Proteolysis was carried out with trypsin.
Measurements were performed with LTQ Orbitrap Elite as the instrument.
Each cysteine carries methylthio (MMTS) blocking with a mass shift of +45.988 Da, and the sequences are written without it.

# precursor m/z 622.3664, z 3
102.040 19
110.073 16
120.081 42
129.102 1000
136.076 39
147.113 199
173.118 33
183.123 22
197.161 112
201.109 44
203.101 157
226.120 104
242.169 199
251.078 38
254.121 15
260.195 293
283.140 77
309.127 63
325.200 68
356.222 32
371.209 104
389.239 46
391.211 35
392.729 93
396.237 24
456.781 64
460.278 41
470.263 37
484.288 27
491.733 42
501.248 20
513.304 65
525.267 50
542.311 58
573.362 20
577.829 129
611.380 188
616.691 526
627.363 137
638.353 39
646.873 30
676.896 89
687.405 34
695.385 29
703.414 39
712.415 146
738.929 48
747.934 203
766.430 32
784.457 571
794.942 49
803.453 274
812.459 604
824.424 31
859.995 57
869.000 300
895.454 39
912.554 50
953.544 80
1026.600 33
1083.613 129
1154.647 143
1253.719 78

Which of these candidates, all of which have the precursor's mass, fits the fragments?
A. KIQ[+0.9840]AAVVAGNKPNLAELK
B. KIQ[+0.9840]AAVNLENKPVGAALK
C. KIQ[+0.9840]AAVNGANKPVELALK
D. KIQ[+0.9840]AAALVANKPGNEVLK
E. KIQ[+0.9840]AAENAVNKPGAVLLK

The answer is KIQ[+0.9840]AAVVAGNKPNLAELK, option A. How many b and y ions does each candidate match? 30 for A, 13 for B, 14 for C, 10 for D and 10 for E.

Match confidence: high
Assigned peaks: y1-H2O 129.102, y16++ 812.459, y7 784.457, prec-NH3+++ 616.691, y17++ 869.000, y2 260.195, b16++ 803.453, y15++ 747.934, y1 147.113, y14++ 712.415, y11 1154.647, y12++ 627.363, y11++ 577.829, y10 1083.613, y7++ 392.729, y13++ 676.896, b10 953.544, y12 1253.719, b5 513.304, y8++ 456.781, y10++ 542.311, b17++ 859.995, internal PNLAE 525.267, y8 912.554, b16-NH3++ 794.942, b15++ 738.929, y3 389.239, y4 460.278, b14++ 703.414, b13-NH3++ 638.353, y6 687.405, y9 1026.600, b7++ 356.222, b13++ 646.873, y5 573.362